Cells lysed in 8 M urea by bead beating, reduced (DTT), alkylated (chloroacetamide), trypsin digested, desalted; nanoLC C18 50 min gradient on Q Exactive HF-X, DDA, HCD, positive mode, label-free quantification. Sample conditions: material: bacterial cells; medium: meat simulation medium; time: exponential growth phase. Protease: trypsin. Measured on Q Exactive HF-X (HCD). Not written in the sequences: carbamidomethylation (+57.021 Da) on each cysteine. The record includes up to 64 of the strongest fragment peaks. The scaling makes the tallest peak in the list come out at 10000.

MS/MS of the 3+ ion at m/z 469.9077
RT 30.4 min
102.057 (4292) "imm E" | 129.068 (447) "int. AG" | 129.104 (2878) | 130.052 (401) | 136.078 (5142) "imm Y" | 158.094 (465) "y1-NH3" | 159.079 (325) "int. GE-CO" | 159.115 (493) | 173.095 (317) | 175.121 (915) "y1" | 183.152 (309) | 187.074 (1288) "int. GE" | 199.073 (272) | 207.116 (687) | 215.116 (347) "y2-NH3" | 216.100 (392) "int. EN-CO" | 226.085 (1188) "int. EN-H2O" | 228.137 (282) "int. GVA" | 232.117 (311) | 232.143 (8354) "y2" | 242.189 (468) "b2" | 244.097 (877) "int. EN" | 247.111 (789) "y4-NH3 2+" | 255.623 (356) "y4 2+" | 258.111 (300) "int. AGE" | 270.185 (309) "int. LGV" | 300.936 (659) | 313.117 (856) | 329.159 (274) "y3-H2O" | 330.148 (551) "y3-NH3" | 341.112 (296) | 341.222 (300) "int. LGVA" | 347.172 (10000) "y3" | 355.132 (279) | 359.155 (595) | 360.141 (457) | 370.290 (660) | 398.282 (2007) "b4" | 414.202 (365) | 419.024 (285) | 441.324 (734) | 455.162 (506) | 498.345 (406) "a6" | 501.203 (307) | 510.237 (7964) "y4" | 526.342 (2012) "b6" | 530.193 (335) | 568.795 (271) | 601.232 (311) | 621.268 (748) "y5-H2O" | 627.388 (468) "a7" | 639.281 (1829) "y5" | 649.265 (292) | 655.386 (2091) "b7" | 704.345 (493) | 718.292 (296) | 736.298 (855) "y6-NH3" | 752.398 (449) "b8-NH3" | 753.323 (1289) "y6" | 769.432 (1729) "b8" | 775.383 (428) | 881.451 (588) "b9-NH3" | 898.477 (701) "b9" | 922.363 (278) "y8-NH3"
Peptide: KLGVAGENEYN[Deamidated]GR 99%
Calculated mass: 1406.6790 Da; Mass error: +15.8 ppm; Share of listed intensity explained: 81%; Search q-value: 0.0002; Residues whose order the peaks leave open: K1-L2, G3-V4, A5-G6